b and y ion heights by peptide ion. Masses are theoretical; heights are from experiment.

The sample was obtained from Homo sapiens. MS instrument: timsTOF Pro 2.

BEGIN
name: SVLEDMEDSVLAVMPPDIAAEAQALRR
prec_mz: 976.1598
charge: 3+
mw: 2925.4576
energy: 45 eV
MZ=429.234|INT=1.000 b4
MZ=675.302|INT=0.268 b6
MZ=704.389|INT=0.317 y13++
MZ=769.909|INT=0.476 y14++
MZ=819.443|INT=0.585 y15++
MZ=854.962|INT=0.146 y16++
MZ=911.504|INT=0.598 y17++
MZ=961.038|INT=0.342 y18++
MZ=1004.554|INT=0.378 y19++
MZ=1006.403|INT=0.122 b9
MZ=1062.068|INT=0.500 y20++
MZ=1098.638|INT=0.500 y10
MZ=1105.472|INT=0.585 b10
MZ=1126.589|INT=0.744 y21++
END

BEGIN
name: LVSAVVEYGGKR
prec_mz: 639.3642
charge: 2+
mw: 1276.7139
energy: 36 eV
MZ=213.160|INT=0.423 b2
MZ=360.235|INT=0.718 y3
MZ=371.229|INT=0.578 b4
MZ=417.257|INT=0.282 y4
MZ=470.297|INT=0.310 b5
MZ=580.320|INT=0.774 y5
MZ=709.363|INT=0.423 y6
MZ=808.431|INT=1.000 y7
MZ=907.500|INT=0.155 y8
MZ=978.537|INT=0.169 y9
MZ=1065.569|INT=0.704 y10
END

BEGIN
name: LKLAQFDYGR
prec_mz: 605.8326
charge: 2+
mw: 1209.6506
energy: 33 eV
MZ=355.270|INT=0.485 b3
MZ=395.204|INT=0.649 y3
MZ=426.307|INT=0.237 b4
MZ=510.231|INT=0.814 y4
MZ=554.366|INT=0.289 b5
MZ=657.299|INT=0.639 y5
MZ=701.434|INT=0.412 b6
MZ=785.358|INT=1.000 y6
MZ=816.461|INT=0.237 b7
MZ=856.395|INT=0.948 y7
MZ=969.479|INT=0.897 y8
END

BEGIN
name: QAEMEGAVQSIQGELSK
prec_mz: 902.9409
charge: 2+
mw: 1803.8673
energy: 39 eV
MZ=234.145|INT=0.281 y2
MZ=329.146|INT=0.444 b3
MZ=347.229|INT=0.544 y3
MZ=460.186|INT=0.117 b4
MZ=476.271|INT=0.374 y4
MZ=533.293|INT=1.000 y5
MZ=589.229|INT=0.667 b5
MZ=646.250|INT=0.281 b6
MZ=661.352|INT=0.631 y6
MZ=717.287|INT=0.146 b7
MZ=774.436|INT=0.667 y7
MZ=816.356|INT=0.298 b8
MZ=861.468|INT=0.637 y8
MZ=944.414|INT=0.058 b9
MZ=989.526|INT=0.479 y9
MZ=1031.446|INT=0.298 b10
MZ=1088.595|INT=0.743 y10
MZ=1144.530|INT=0.304 b11
MZ=1159.632|INT=0.345 y11
MZ=1216.653|INT=0.327 y12
MZ=1272.589|INT=0.363 b12
MZ=1329.610|INT=0.386 b13
MZ=1345.696|INT=0.450 y13
MZ=1476.736|INT=0.064 y14
MZ=1605.779|INT=0.187 y15
MZ=1676.816|INT=0.146 y16
END

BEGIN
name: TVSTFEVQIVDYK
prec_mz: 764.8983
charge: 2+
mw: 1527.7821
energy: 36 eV
MZ=201.123|INT=0.968 b2
MZ=288.155|INT=0.730 b3
MZ=310.176|INT=1.000 y2
MZ=425.203|INT=0.381 y3
MZ=524.271|INT=0.524 y4
MZ=536.271|INT=0.444 b5
MZ=637.356|INT=0.190 y5
MZ=665.314|INT=0.365 b6
MZ=764.383|INT=0.603 b7
MZ=765.414|INT=1.000 y6
MZ=864.483|INT=0.381 y7
MZ=993.525|INT=0.730 y8
MZ=1104.594|INT=0.175 b10
MZ=1140.594|INT=0.920 y9
MZ=1241.641|INT=0.175 y10
MZ=1328.673|INT=0.159 y11
END

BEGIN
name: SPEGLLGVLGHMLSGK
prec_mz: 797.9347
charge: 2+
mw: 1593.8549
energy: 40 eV
MZ=371.156|INT=0.549 b4
MZ=484.240|INT=1.000 b5
MZ=535.291|INT=0.389 y5
MZ=597.324|INT=0.460 b6
MZ=654.346|INT=0.265 b7
MZ=729.371|INT=0.089 y7
MZ=753.414|INT=0.203 b8
MZ=842.455|INT=0.416 y8
MZ=941.524|INT=0.230 y9
MZ=998.545|INT=0.381 y10
MZ=1060.579|INT=0.221 b11
MZ=1111.629|INT=0.478 y11
MZ=1191.619|INT=0.593 b12
MZ=1224.713|INT=0.239 y12
MZ=1304.703|INT=0.221 b13
MZ=1391.735|INT=0.372 b14
END